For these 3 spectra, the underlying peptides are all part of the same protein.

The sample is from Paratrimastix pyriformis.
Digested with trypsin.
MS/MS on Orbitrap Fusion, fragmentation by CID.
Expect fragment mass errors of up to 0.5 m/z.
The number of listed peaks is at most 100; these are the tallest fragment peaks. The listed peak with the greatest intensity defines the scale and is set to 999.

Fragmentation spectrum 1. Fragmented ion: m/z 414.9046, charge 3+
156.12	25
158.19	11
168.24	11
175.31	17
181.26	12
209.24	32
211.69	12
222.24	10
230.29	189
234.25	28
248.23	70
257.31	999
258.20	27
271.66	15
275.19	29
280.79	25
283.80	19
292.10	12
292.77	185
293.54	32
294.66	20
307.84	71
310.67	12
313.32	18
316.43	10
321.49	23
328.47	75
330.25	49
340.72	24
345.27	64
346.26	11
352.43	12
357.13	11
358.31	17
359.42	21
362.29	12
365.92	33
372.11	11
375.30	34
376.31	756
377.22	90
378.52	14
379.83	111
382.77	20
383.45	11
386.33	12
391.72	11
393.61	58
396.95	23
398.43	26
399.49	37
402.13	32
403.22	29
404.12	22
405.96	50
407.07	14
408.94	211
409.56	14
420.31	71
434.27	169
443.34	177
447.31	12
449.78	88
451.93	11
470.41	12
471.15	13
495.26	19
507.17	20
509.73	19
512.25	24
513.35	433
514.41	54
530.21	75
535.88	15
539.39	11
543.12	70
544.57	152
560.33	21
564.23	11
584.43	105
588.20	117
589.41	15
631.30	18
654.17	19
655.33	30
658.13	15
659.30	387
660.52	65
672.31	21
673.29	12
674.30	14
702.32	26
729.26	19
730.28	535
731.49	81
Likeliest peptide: (+229.16)-DGWAAHK(+229.16) [99%]
Annotated peaks: {"y1": 376.31, "y2": 513.35, "y2^2": 257.31, "y3": 584.43, "y3^2": 292.77, "y4": 655.33, "y6^2": 449.78, "b1": 345.27, "b2": 402.13, "b3": 588.20, "b4": 659.30, "b5": 730.28, "b6^2": 434.27, "a3": 560.33, "precursor-18^3": 408.94, "y1 iso1": 377.22, "y2 iso1": 514.41}

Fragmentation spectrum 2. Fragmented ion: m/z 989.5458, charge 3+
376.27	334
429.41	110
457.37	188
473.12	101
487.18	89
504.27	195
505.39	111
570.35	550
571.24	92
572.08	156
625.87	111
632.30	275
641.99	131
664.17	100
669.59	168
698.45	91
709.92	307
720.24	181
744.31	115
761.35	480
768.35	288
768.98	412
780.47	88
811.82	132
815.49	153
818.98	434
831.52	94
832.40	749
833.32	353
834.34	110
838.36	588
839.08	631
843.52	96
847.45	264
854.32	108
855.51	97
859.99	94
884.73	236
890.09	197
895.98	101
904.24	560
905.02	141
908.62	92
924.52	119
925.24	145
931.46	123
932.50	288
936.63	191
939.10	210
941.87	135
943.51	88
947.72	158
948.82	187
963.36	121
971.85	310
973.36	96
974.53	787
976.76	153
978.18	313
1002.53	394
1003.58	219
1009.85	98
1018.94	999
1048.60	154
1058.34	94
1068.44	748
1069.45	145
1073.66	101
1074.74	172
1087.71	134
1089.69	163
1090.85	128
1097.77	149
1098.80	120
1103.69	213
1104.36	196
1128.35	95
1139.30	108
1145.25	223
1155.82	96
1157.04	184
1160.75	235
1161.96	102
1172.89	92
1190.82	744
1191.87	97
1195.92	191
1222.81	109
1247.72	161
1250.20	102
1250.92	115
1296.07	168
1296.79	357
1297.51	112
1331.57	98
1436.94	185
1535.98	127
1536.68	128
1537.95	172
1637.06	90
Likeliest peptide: (+229.16)-GAVPEQIYYSVVTGLSAAVAEQQK(+229.16) [99%]
Annotated peaks: {"y1": 376.27, "y2": 504.27, "y3": 632.30, "y4": 761.35, "y5": 832.40, "y6": 931.46, "y7": 1002.53, "y8": 1073.66, "b7": 924.52, "b12^2": 768.35, "b13^2": 818.98, "b14^2": 847.45, "b15^2": 904.24, "b16^2": 947.72, "b18^2": 1018.94, "b19^2": 1068.44, "b20^2": 1103.69, "b14-18^2": 838.36, "y14^2 or y5-17": 815.49, "b23^2 or y22-18^2": 1296.07, "y5 iso1": 833.32, "y7 iso1": 1003.58}

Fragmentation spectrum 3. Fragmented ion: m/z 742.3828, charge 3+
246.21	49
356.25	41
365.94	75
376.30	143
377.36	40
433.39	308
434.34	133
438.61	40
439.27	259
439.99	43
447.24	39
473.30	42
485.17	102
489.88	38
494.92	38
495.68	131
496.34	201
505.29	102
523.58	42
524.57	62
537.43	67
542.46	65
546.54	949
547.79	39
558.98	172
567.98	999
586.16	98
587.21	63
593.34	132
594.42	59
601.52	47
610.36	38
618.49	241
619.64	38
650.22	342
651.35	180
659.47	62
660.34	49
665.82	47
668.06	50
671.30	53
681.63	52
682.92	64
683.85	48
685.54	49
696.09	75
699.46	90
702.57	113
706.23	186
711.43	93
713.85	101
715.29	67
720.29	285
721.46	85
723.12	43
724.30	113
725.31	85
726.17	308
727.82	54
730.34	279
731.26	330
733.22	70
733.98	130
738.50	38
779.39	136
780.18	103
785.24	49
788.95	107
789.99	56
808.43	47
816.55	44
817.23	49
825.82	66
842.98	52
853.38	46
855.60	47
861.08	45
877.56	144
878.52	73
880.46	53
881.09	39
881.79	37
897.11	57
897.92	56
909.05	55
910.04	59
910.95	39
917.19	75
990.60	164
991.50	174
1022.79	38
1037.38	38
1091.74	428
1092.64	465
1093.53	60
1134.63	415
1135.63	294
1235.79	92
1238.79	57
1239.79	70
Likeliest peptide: (+229.16)-GFAPQFLTPEEEGC(+57.02)GK(+229.16) [99%]
Annotated peaks: {"y1": 376.30, "y2": 433.39, "y3": 593.34, "y5": 779.39, "y8": 1134.63, "y8^2": 567.98, "y9^2": 618.49, "y13^2": 861.08, "b3": 505.29, "b5": 730.34, "b6": 877.56, "b6^2": 439.27, "b7": 990.60, "b8": 1091.74, "b8^2": 546.54, "b10^2": 659.47, "b11^2": 724.30, "y8-18^2": 558.98, "y4 or b10-18^2": 650.22, "y1 iso1": 377.36, "y3 iso1": 594.42, "b6 iso1": 878.52, "y8 iso1": 1135.63}

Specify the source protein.
non-specific serine/threonine protein kinase (PAPYR_11773, A0ABQ8U336).

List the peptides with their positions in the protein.
DGWAAHK (254-260), GAVPEQIYYSVVTGLSAAVAEQQK (422-445), GFAPQFLTPEEEGCGK (846-861).

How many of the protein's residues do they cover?
Residues covered: 47; residues in the protein: 984; coverage: 5%.